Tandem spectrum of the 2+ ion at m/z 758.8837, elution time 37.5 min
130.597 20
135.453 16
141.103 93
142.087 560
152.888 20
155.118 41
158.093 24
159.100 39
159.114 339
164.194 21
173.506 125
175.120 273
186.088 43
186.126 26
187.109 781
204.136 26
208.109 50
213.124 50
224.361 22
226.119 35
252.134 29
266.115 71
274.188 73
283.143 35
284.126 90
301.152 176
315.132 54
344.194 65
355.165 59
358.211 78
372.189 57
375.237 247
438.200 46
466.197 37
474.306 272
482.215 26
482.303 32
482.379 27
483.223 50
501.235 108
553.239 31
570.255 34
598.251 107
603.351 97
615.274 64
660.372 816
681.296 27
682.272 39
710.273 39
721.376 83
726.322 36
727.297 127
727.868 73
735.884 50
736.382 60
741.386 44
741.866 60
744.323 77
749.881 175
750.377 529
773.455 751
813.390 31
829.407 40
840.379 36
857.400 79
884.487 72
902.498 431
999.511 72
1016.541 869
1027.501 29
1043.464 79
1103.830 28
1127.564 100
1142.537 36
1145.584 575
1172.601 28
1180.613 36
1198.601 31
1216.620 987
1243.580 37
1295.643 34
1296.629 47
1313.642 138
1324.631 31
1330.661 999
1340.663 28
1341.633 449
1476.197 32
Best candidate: K[Carboxymethyl]NAENELGEVTVR
Probability: 0.75
Other possibilities: anything else (prob. 0.25)
Observed mass: 1515.753 Da
Identified fragments: y(1)-NH3 at 158.093, a(1) at 159.114, y(1) at 175.120, internal NA at 186.088, y(2) at 274.188, b(2)-H2O at 283.143, b(2)-NH3 at 284.126, b(2) at 301.152, internal NAE at 315.132, a(3) at 344.194, b(3)-NH3 at 355.165, y(3)-NH3 at 358.211, b(3) at 372.189, y(3) at 375.237, y(4) at 474.306, b(4)-H2O at 483.223, b(4) at 501.235, b(5)-NH3 at 598.251, y(5) at 603.351, b(5) at 615.274, y(6) at 660.372, b(6)-NH3 at 727.297, b(6) at 744.323, parent-H2O 2+ at 749.881, parent-NH3 2+ at 750.377, y(7) at 773.455, a(7) at 829.407, b(7)-NH3 at 840.379, b(7) at 857.400, y(8)-H2O at 884.487, y(8) at 902.498, y(9)-NH3 at 999.511, y(9) at 1016.541, b(9) at 1043.464, y(10)-H2O at 1127.564, b(10) at 1142.537, y(10) at 1145.584, y(11)-H2O at 1198.601, y(11) at 1216.620, b(11) at 1243.580, y(12)-NH3 at 1313.642, b(12)-H2O at 1324.631, y(12) at 1330.661

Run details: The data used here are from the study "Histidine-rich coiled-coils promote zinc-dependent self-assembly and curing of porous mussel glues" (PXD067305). Organism: Mytilus edulis. Enzymatic digestion was performed using trypsin. Data were collected on Orbitrap Fusion.